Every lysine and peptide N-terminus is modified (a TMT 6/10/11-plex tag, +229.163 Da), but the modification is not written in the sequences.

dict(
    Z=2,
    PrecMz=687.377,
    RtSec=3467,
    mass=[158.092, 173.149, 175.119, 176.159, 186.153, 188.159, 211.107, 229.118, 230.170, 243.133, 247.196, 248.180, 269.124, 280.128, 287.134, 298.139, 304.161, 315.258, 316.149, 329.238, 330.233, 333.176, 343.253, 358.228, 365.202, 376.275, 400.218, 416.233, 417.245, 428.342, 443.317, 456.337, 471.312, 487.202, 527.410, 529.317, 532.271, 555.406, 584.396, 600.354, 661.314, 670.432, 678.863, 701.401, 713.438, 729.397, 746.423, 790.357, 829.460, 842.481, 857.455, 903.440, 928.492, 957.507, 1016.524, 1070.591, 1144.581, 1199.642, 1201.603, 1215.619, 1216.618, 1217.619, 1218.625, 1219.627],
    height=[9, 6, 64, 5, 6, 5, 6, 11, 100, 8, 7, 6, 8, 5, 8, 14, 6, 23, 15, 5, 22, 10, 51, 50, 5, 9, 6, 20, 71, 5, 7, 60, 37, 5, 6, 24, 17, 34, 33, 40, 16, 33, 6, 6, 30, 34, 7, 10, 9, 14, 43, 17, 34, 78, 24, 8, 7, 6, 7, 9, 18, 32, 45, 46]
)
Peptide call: QLIEEDLER
Estimated confidence: weak, 60%
Other contenders: QLIEEDELR [very weak, 15%]; anything else [very weak, 25%]
These differ by one swap of neighbours.
Measured neutral mass: 1372.739 Da
Annotated peaks (top candidate): y1-NH3 at 158.092, y1 at 175.119, whole tag at 230.170, y2-NH3 at 287.134, y2 at 304.161, a1 at 330.233, b1 at 358.228, y3-NH3 at 400.218, y3 at 417.245, a2 at 443.317, b2 at 471.312, internal IEED at 487.202, y4 at 532.271, b3 at 584.396, y5 at 661.314, precursor-NH3^2 at 678.863, b4 at 713.438, y6 at 790.357, b5 at 842.481, y7 at 903.440, b6 at 957.507, y8 at 1016.524, b7 at 1070.591, b8 at 1199.642

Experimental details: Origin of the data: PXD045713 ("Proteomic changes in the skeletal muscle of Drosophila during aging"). This one is from Drosophila melanogaster. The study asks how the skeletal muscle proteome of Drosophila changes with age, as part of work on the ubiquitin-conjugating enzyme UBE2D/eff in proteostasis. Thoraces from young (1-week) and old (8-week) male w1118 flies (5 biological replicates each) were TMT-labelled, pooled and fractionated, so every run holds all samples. Recorded for this sample: run type: fraction series; strain: w1118; material: thorax (skeletal muscle), male; mixed conditions: age 1 week and 8 weeks; fraction: 2. Proteolysis was carried out with trypsin. Acquired on Orbitrap Fusion with HCD.